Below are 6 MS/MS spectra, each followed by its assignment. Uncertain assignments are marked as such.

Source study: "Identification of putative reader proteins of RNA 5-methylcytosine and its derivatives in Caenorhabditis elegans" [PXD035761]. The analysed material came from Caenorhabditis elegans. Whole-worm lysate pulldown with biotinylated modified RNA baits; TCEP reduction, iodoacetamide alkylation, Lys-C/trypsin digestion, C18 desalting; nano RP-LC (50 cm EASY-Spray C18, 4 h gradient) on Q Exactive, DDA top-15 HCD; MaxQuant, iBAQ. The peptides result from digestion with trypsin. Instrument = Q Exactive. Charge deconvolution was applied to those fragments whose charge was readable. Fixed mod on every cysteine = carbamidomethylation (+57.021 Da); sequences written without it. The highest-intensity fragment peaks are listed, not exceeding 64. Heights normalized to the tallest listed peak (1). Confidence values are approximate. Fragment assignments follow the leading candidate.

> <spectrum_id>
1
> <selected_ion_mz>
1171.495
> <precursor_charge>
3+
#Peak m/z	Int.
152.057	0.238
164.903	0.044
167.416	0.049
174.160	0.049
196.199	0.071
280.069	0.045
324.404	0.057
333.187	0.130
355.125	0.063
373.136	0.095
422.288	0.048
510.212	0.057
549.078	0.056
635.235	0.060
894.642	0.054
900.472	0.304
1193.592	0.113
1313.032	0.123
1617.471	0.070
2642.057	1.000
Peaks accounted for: 333.187 = y(3), 900.472 = y(8), 373.136 = b(3), 355.125 = b(3)-H2O
Match: ENEICLLPEEQDDEDDNFDEYPAYHVGTR
Est. probability: 0.60
Other possibilities: anything else 0.40

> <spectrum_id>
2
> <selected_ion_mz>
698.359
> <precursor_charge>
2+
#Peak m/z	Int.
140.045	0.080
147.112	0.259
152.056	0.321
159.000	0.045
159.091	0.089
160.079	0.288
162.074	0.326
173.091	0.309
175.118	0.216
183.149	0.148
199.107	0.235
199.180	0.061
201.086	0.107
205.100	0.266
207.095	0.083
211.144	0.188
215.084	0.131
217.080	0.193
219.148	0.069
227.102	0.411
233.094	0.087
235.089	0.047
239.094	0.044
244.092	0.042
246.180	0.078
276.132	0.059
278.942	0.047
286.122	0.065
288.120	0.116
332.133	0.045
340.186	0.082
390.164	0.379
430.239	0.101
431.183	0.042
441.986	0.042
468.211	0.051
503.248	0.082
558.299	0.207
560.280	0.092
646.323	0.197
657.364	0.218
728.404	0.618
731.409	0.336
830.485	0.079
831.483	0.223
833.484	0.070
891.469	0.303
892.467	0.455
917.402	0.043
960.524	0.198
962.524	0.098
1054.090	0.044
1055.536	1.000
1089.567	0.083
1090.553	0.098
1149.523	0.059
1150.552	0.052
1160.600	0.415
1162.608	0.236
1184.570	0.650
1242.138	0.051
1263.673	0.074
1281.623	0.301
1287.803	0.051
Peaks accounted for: 175.118 = y(1), 430.239 = y(4), 558.299 = y(5), 657.364 = y(6), 728.404 = y(7), 891.469 = y(8), 211.144 = b(2), 340.186 = b(3), 503.248 = b(4), 183.149 = a(2), 892.467 = y(8) M+1
Match: LPEYYAVQASPR selected as M+2
Est. probability: 0.99
Other possibilities: nothing close
Protein match: THO complex subunit 2 (thoc-2, Q18033)

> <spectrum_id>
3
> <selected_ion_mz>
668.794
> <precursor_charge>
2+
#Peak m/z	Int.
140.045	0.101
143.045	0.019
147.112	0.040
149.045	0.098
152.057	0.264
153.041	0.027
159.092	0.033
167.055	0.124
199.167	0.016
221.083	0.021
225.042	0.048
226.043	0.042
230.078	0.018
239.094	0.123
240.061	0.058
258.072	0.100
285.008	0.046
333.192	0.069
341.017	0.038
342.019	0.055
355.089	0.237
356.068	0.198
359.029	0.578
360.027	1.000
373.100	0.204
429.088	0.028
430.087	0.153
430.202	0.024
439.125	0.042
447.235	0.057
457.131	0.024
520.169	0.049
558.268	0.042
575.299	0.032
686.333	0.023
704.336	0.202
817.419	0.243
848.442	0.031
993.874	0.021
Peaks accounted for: 147.112 = y(1), 333.192 = y(2), 447.235 = y(3), 575.299 = y(4), 704.336 = y(5), 817.419 = y(6), 258.072 = b(2), 373.100 = b(3), 520.169 = b(4), 558.268 = y(4)-NH3, 240.061 = b(2)-H2O, 355.089 = b(3)-H2O, 356.068 = b(3)-NH3, 230.078 = a(2), 159.092 = imm. W
Match: (fo)-DNDFLEQNWK
Est. probability: 0.85
Other possibilities: anything else 0.15
Protein match: 1-phosphatidylinositol-5-phosphate 4-kinase (ppk-2, Q9BL73)

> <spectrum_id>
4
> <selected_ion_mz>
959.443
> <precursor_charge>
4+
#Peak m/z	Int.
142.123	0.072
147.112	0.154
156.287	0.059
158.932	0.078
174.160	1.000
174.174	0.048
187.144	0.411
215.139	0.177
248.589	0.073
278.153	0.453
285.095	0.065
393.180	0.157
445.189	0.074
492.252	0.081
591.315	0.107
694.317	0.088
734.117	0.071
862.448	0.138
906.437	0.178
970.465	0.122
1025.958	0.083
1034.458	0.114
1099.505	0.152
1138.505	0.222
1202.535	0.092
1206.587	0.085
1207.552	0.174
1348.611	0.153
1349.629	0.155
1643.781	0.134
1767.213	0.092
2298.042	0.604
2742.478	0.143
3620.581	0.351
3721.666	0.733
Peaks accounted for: 147.112 = y(1), 278.153 = y(2), 393.180 = y(3), 492.252 = y(4), 591.315 = y(5), 906.437 = y(15) 2+, 1099.505 = y(18) 2+, 3620.581 = y(31), 1207.552 = y(31) 3+, 3721.666 = y(32), 215.139 = b(2), 445.189 = b(4), 1138.505 = b(10), 1348.611 = b(23) 2+, 1025.958 = y(17)-H2O 2+, 187.144 = a(2)
Match: ITDDLEAHQDPSTLTEQEEQRVCYAQN(deam)AVVDMK
Est. probability: 0.35
Other possibilities: ITDDLEAHQDPSTLTEQEEQRVCYAQNAVVDMK selected as M+1 0.30; ITDDLEAHQDPSTLTEQEEQRVCYAQ(deam)NAVVDMK 0.20; anything else 0.15
Protein match: Acetyl-CoA carboxylase (pod-2, H2L0M0)

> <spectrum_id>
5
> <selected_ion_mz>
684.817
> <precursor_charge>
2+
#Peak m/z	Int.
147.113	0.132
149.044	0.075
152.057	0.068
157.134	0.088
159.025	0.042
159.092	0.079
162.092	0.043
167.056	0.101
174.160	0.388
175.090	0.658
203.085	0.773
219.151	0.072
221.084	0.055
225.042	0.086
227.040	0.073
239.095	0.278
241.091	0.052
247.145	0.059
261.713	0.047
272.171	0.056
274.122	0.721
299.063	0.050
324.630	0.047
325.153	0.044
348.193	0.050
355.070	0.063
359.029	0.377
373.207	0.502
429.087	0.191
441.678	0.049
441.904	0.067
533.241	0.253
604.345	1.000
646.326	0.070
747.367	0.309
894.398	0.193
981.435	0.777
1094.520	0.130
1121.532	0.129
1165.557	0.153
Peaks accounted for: 147.113 = y(1), 373.207 = y(3), 533.241 = y(4), 894.398 = y(7), 981.435 = y(8), 1094.520 = y(9), 1165.557 = y(10), 203.085 = b(2), 274.122 = b(3), 175.090 = a(2), 348.193 = internal-LSF
Match: AMALSFDVCPEK selected as M+1
Est. probability: 0.90
Other possibilities: nothing close
Protein match: Uncharacterized protein (CELE_K03B8.6, Q21182)

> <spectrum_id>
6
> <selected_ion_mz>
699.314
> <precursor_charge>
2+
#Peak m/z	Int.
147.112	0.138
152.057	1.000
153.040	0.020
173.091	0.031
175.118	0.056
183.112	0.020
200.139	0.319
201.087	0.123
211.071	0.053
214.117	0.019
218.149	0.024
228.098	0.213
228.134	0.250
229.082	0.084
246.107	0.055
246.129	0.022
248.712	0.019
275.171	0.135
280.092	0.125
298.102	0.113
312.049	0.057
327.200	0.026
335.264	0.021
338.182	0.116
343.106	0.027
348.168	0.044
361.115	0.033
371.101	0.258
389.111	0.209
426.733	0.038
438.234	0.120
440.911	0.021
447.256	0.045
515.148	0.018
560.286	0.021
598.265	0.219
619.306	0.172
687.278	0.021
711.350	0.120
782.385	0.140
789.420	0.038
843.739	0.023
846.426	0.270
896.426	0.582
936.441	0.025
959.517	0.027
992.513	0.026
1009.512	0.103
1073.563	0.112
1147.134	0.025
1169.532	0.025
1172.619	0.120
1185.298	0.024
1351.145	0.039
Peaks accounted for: 147.112 = y(1), 218.149 = y(2), 275.171 = y(3), 438.234 = y(4), 598.265 = y(5), 711.350 = y(6), 782.385 = y(7), 896.426 = y(8), 1009.512 = y(9), 1169.532 = y(10), 229.082 = b(2), 389.111 = b(3), 687.278 = b(6), 200.139 = y(2)-H2O, 211.071 = b(2)-H2O, 371.101 = b(3)-H2O, 201.087 = a(2), 361.115 = a(3)
Match: (+26)-DSCINAICYGAK
Est. probability: 0.85
Other possibilities: anything else 0.15
Protein match: Putative H/ACA ribonucleoprotein complex subunit 4 (dkc-1, O17919)